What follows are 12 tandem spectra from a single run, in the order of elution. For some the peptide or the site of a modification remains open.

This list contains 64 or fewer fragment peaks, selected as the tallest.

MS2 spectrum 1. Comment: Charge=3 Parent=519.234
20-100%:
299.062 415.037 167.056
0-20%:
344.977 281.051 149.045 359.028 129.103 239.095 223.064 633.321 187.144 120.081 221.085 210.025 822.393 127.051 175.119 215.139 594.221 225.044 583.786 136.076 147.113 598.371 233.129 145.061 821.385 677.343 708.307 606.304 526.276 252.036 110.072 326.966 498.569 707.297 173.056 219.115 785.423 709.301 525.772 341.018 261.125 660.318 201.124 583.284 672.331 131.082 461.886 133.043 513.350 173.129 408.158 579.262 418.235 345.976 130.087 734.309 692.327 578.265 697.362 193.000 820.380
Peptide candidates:
  GDPYM(+15.99)ADIANNCKK (prob. 0.75)
Fragment assignments:
147.113 y1
606.304 y5
677.343 y6
692.327 y12(2+)
461.886 y12(3+)
173.056 b2
129.103 y1-18
130.087 y1-17
660.318 y6-17
145.061 a2
136.076 immonium Y

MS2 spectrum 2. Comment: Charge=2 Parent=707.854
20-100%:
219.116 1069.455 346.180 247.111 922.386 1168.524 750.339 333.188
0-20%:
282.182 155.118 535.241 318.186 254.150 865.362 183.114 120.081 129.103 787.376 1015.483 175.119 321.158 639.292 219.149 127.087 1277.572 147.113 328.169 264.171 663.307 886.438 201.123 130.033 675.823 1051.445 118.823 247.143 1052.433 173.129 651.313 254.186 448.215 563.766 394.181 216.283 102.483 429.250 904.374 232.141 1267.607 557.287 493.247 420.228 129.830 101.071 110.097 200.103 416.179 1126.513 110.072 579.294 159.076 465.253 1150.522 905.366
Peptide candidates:
  ISAQEVTEHVC(+71.04)K (prob. 0.40)
Fragment assignments:
147.113 y1
321.158 y2
420.228 y3
557.287 y4
787.376 y6
886.438 y7
1015.483 y8
651.313 y11(2+)
201.123 b2
129.103 y1-18
1126.513 y9-17
563.766 y9-17(2+)
183.114 b2-18
254.150 b3-18
173.129 a2
101.071 immonium Q
110.072 immonium H

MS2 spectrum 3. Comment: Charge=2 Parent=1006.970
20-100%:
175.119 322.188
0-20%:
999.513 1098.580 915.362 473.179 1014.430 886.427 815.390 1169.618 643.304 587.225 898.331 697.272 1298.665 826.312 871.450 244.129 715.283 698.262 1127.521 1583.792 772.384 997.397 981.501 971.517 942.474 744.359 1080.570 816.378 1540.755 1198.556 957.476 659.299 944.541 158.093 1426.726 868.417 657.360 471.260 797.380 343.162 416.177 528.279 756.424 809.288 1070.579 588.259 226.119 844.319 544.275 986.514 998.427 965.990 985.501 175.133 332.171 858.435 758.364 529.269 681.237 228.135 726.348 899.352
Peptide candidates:
  GAVDKGDTAAIVAEQNC(+47.98)FR (prob. 0.90)
Fragment assignments:
175.119 y1
322.188 y2
473.179 y3
587.225 y4
715.283 y5
844.319 y6
915.362 y7
1014.430 y8
1127.521 y9
1198.556 y10
228.135 b3
343.162 b4
471.260 b5
528.279 b6
643.304 b7
744.359 b8
815.390 b9
886.427 b10
999.513 b11
1098.580 b12
1169.618 b13
1298.665 b14
1426.726 b15
1540.755 b16
158.093 y1-17
698.262 y5-17
826.312 y6-18
898.331 y7-17
997.397 y8-17
726.348 b8-18
797.380 b9-18
868.417 b10-18
981.501 b11-18
1080.570 b12-18
858.435 a10
971.517 a11
1070.579 a12
244.129 int DK
416.177 int DKGD

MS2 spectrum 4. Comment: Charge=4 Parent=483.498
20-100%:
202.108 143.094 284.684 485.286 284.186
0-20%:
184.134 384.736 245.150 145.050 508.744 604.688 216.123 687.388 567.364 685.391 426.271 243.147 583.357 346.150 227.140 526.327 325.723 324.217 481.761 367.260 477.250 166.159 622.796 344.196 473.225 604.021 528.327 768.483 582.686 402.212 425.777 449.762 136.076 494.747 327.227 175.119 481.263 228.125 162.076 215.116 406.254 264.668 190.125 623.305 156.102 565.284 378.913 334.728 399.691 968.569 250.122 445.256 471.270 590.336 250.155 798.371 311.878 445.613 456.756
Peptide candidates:
  KDREPGDFALDPLNLCK (prob. 0.90)
Fragment assignments:
250.122 y2
477.250 y4
590.336 y5
687.388 y6
344.196 y6(2+)
798.371 b7
399.691 b7(2+)
473.225 b8(2+)
508.744 b9(2+)
565.284 b10(2+)
622.796 b11(2+)

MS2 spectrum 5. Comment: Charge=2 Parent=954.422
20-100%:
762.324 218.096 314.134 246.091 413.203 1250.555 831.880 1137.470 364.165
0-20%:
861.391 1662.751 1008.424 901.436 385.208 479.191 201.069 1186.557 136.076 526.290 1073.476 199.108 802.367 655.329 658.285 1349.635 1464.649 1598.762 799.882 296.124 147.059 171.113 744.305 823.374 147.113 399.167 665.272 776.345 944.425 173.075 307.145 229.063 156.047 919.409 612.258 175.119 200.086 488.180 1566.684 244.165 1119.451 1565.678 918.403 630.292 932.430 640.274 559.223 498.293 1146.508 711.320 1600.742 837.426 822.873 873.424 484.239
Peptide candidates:
  AC(+71.04)PTDVLEM(+15.99)VPWDGC(+57.02)K (prob. 0.75)
Fragment assignments:
147.113 y1
307.145 y2
364.165 y3
479.191 y4
665.272 y5
762.324 y6
861.391 y7
1008.424 y8
1137.470 y9
1250.555 y10
1349.635 y11
1464.649 y12
1662.751 y14
831.880 y14(2+)
246.091 b2
559.223 b5
658.285 b6
1146.508 b10
744.305 y6-18
944.425 y8-64
1073.476 y9-64
1119.451 y9-18
1186.557 y10-64
1598.762 y14-64
799.882 y14-64(2+)
822.873 y14-18(2+)
823.374 y14-17(2+)
640.274 b6-18
218.096 a2
630.292 a6
171.113 int PT-28
199.108 int PT
296.124 int PTD-18
314.134 int PTD
399.167 int PWD
413.203 int PTDV
488.180 int C(+71.04)PTD
526.290 int PTDVL
655.329 int PTDVLE

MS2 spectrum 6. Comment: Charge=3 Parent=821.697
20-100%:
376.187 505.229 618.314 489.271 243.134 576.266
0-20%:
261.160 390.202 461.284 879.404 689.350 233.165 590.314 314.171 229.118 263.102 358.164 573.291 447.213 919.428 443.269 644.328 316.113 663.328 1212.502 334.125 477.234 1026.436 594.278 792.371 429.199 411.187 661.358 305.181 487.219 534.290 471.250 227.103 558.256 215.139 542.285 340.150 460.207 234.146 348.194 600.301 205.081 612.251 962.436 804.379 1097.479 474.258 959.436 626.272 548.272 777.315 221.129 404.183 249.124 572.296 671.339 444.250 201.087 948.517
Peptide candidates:
  FTLGGNPFGSSWDAM(+15.99)SEETQASK (prob. 0.90)
Fragment assignments:
234.146 y2
305.181 y3
534.290 y5
663.328 y6
792.371 y7
879.404 y8
1026.436 y9
1097.479 y10
1212.502 y11
249.124 b2
962.436 y9-64
221.129 a2

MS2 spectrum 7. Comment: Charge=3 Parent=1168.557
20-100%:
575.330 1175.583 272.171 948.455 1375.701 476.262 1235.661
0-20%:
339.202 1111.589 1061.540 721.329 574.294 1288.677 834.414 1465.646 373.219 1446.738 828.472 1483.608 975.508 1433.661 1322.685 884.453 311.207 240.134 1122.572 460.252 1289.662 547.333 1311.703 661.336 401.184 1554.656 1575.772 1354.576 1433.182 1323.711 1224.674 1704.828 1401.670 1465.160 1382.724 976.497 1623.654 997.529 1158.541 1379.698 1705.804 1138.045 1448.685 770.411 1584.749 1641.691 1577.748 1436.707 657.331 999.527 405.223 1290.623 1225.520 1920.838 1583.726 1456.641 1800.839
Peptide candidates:
  HVPAAVPGVM(+31.99)FLSGGMSEEEASINLNLM(+15.99)NSTPR (prob. 0.50)
  HVPAAVPGVMFLSGGM(+31.99)SEEEASINLNLM(+15.99)NSTPR (prob. 0.35)
Fragment assignments (best match):
272.171 y2
373.219 y3
460.252 y4
574.294 y5
721.329 y6
834.414 y7
948.455 y8
1061.540 y9
1175.583 y10
1288.677 y11
1375.701 y12
1446.738 y13
1575.772 y14
1704.828 y15
1465.160 y27(2+)
405.223 b4
476.262 b5
575.330 b6
828.472 b9
657.331 y6-64
770.411 y7-64
884.453 y8-64
1111.589 y10-64
1224.674 y11-64
1311.703 y12-64
1433.182 y27-64(2+)
547.333 a6
240.134 int PAA
339.202 int VPAA

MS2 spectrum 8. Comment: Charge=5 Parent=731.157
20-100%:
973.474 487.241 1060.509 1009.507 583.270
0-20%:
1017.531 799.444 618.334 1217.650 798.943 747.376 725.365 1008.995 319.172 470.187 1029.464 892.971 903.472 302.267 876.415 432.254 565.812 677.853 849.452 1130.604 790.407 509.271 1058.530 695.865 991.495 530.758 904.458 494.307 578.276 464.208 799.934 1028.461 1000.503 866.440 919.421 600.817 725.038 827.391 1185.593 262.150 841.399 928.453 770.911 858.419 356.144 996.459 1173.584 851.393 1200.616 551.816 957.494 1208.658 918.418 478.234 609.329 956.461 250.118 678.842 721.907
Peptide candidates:
  NPEEIPFTSTGAEYVCESTGAFLTEEKVQPHLK (prob. 0.90)
Fragment assignments:
494.307 y4
1208.658 y10
798.943 y14(2+)
849.452 y15(2+)
892.971 y16(2+)
957.494 y17(2+)
1008.995 y18(2+)
1058.530 y19(2+)
991.495 y27(3+)
470.187 b4
583.270 b5
827.391 b7
928.453 b8
1000.503 y18-17(2+)
799.444 y14(2+) isotope

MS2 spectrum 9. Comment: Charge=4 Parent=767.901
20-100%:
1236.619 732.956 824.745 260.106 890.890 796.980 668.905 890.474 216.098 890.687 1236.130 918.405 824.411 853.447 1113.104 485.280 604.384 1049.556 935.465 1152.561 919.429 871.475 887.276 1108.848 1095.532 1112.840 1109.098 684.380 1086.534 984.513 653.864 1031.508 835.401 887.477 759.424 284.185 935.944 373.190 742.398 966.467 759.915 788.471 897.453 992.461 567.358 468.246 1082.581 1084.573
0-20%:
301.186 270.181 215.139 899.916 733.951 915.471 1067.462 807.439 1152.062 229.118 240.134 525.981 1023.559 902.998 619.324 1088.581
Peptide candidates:
  IGVTNIPAIEEVN(+0.98)MFKNDGEVIHFVGPK (prob. 0.30)
  IGVTNIPAIEEVNMFKN(+0.98)DGEVIHFVGPK (prob. 0.30)
Fragment assignments (best match):
301.186 y3
684.380 y6
1082.581 y10
1095.532 y19(2+)
1152.062 y20(2+)
1236.130 y22(2+)
824.411 y22(3+)
270.181 b3
485.280 b5
1086.534 y19-18(2+)
468.246 b5-17
824.745 y22(3+) isotope
1152.561 y20(2+) isotope

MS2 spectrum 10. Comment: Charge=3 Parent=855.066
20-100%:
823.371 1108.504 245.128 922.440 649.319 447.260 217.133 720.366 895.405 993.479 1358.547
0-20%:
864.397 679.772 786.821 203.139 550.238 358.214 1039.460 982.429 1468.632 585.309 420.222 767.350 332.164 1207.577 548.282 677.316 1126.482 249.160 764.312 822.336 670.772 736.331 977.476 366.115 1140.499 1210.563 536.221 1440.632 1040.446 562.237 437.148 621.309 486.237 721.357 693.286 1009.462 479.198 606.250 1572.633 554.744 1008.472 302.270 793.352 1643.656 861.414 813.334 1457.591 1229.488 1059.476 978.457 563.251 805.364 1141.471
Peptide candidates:
  LAMM(+31.99)AVSGALTQM(+15.99)AMFGHGYPFLA (prob. 0.20)
  LAM(+31.99)MAVSGALTQM(+15.99)AMFGHGYPFLA (prob. 0.20)
Fragment assignments (best match):
203.139 y2
447.260 y4
861.414 y8
1210.563 y11
479.198 b4
550.238 b5
736.331 b7
793.352 b8
864.397 b9
977.476 b10
1468.632 y13-17

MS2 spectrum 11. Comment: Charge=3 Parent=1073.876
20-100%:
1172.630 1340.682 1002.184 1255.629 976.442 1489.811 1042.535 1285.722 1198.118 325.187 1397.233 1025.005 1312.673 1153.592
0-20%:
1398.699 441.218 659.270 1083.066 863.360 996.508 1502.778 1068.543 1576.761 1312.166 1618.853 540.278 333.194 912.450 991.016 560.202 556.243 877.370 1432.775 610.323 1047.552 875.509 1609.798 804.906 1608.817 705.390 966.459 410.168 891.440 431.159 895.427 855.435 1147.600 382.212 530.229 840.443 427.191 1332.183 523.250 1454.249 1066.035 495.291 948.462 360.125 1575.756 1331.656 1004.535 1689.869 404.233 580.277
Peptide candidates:
  TNPNLGLDTEALSLATPSRN(+0.98)NITGLVDYMK (prob. 0.80)
  TNPNLGLDTEALSLATPSRNN(+0.98)ITGLVDYMK (prob. 0.15)
Fragment assignments (best match):
441.218 y3
556.243 y4
1153.592 y10
1608.817 y14
804.906 y14(2+)
855.435 y15(2+)
991.016 y18(2+)
1047.552 y19(2+)
1083.066 y20(2+)
1255.629 y23(2+)
1312.166 y24(2+)
1340.682 y25(2+)
1397.233 y26(2+)
1454.249 y27(2+)
1502.778 y28(2+)
1002.184 y28(3+)
427.191 b4
540.278 b5
1147.600 b22(2+)
1198.118 b23(2+)
1331.656 y25-18(2+)
1332.183 y25-17(2+)
410.168 b4-17
523.250 b5-17
580.277 b6-17
1025.005 b20-18(2+)
325.187 int PNL
382.212 int PNLG
495.291 int PNLGL
610.323 int PNLGLD
1312.673 y24(2+) isotope

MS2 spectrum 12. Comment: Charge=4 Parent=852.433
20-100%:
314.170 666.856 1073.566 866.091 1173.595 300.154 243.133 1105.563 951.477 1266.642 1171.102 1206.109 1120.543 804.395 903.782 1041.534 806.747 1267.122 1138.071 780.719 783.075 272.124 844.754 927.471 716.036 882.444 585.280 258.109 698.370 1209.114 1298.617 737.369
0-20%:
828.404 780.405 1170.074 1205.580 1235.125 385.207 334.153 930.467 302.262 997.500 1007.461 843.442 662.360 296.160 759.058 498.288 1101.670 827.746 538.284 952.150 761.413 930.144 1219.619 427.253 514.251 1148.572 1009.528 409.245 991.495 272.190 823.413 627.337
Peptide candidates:
  EALLEAALDAAEGADMLM(+31.99)VKPGM(+15.99)PYLDVIRR (prob. 0.20)
  EALLEAALDAAEGADM(+31.99)LMVKPGM(+15.99)PYLDVIRR (prob. 0.15)
Fragment assignments (best match):
272.190 y4(2+)
666.856 y11(2+)
1041.534 y17(2+)
1105.563 y19(2+)
737.369 y19(3+)
1170.074 y20(2+)
780.405 y20(3+)
1205.580 y21(2+)
827.746 y22(3+)
1298.617 y23(2+)
866.091 y23(3+)
903.782 y24(3+)
927.471 y25(3+)
314.170 b3
427.253 b4
627.337 b6
698.370 b7
997.500 b10
1009.528 y17-64(2+)
1173.595 y21-64(2+)
296.160 b3-18
409.245 b4-18
538.284 b5-18
258.109 int DAA
272.124 int EAA
300.154 int ALD
385.207 int LEAA

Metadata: The sample was sourced from Ectocarpus siliculosus. The sample: strain: Ec32; material: histones from isolated nuclei; extract: acid-extracted histones, SDS-PAGE gel band, protease digest. Peptides were produced with trypsin as the protease. The measurements used Q Exactive HF-X as the mass spectrometer and HCD for fragmentation.